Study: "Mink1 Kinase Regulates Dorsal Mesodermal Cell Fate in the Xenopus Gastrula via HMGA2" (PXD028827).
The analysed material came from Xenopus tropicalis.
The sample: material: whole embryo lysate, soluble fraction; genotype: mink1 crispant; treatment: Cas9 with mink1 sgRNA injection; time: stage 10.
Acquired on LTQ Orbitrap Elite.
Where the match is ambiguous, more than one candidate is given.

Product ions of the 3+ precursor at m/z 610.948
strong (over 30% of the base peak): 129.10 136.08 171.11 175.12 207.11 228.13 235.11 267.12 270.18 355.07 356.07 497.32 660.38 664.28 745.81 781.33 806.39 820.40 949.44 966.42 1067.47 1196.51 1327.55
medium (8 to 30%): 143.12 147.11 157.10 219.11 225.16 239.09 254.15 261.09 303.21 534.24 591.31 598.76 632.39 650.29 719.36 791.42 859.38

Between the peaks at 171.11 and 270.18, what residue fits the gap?
gap=99.07; residue=valine (V); residue mass=99.07

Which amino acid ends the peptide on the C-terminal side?
It is arginine (R).

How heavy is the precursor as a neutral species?
Applying (m/z − 1.00728) × 3 yields 1829.822 Da.

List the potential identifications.
IGVAYMETC[+57.0215]SQC[+57.0215]QKR
Estimated confidence: 99%

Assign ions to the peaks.
  175.12 y1
  303.21 y2
  719.36 y5
  806.39 y6
  966.42 y7
  1067.47 y8
  534.24 y8^2
  1196.51 y9
  598.76 y9^2
  1327.55 y10
  664.28 y10^2
  745.81 y11^2
  781.33 y12^2
  859.38 y14^2
  171.11 b2
  270.18 b3
  143.12 a2
  129.10 int GV-28
  157.10 int GV
  207.11 int AY-28
  228.13 int GVA
  235.11 int AY
  261.09 int ME
  136.08 imm Y